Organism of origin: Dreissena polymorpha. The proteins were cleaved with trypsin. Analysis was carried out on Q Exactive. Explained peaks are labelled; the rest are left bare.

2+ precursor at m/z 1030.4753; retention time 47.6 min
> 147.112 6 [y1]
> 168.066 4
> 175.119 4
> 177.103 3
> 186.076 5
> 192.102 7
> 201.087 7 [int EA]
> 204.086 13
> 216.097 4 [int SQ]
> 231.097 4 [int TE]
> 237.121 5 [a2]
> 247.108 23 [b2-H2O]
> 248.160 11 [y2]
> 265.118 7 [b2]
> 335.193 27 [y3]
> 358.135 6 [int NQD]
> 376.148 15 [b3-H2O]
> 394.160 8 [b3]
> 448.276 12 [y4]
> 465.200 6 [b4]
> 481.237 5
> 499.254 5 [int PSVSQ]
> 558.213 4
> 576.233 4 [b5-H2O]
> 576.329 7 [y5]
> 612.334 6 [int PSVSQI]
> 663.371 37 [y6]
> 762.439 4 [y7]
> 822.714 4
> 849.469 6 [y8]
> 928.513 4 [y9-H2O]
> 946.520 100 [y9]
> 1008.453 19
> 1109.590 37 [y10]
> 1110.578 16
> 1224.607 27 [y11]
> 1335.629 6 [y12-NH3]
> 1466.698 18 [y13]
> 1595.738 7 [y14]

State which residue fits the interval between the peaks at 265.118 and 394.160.
The gap amounts to 129.042; the matching residue is glutamate (E) at residue mass 129.043.

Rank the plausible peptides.
1) YTEAENQDYPSVSQISTK (0.99)